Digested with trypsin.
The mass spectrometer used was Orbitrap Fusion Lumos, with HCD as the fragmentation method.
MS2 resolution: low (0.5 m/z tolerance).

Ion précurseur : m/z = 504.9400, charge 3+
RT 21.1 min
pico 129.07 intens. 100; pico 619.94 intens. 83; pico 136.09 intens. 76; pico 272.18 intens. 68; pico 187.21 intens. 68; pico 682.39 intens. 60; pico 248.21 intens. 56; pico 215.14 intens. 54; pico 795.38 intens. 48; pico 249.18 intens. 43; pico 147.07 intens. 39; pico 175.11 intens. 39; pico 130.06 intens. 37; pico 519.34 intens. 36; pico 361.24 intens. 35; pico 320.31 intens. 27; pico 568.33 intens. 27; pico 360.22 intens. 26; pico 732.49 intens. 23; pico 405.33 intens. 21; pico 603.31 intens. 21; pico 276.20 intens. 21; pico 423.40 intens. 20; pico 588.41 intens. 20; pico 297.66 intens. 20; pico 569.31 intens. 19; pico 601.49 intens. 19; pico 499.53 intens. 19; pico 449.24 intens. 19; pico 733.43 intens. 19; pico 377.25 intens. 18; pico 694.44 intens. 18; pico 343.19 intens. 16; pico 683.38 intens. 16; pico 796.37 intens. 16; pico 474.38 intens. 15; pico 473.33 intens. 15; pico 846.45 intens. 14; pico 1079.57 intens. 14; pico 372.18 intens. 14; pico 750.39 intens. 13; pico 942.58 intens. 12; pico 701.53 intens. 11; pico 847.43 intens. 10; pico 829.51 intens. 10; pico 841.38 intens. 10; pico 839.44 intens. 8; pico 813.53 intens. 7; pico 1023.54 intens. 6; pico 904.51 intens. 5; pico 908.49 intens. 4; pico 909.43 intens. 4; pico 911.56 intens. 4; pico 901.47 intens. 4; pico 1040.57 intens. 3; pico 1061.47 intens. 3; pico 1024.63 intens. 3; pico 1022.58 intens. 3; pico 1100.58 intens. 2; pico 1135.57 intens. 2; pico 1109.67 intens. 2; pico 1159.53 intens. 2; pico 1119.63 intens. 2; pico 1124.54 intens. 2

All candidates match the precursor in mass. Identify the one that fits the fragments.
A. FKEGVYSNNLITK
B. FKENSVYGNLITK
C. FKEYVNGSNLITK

C. Matched b and y ions stand at 8 for A, 9 for B and 13 for C.

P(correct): 0.99
Annotation: {"y1-H2O": 129.07, "imm(Y)": 136.09, "y1": 147.07, "y2": 248.21, "b2": 276.20, "y3-H2O": 343.19, "y3": 361.24, "a3": 377.25, "b3": 405.33, "y9²⁺": 473.33, "y4": 474.38, "b4": 568.33, "y5": 588.41, "y7": 732.49, "y8-NH3": 829.51, "y8": 846.45, "b8-NH3": 908.49, "b9-NH3": 1022.58, "b10-NH3": 1135.57}